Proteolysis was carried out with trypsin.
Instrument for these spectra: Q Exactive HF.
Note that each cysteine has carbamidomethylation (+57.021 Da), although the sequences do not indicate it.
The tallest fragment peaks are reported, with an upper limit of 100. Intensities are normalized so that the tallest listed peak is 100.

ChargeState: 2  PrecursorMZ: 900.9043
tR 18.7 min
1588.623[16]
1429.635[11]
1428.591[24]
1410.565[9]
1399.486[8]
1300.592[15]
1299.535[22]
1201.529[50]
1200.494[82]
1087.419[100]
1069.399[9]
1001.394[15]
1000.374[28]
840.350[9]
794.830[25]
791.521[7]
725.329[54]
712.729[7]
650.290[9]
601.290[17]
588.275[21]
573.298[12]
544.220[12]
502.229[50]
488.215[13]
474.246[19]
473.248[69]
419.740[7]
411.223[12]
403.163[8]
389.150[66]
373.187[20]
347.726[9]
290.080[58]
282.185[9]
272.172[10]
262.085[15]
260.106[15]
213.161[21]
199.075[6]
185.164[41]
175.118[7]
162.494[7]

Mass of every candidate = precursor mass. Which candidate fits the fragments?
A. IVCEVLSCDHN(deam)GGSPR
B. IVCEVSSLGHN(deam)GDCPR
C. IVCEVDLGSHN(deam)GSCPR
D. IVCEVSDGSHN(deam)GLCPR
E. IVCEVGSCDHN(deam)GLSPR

A; IVCEVLSCDHN(deam)GGSPR.

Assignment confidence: 0.99
Fragment ions:
- 175.118: y1
- 185.164: a2
- 213.161: b2
- 260.106: internal VC
- 262.085: internal CE-CO
- 272.172: y2
- 290.080: internal CE
- 373.187: b3
- 473.248: y5
- 488.215: internal VCEV
- 502.229: b4
- 544.220: y10++
- 588.275: y6
- 601.290: b5
- 650.290: y12++
- 725.329: y7
- 794.830: y14++
- 840.350: y8
- 1000.374: y9
- 1069.399: y10-H2O
- 1087.419: y10
- 1200.494: y11
- 1428.591: y13
- 1588.623: y14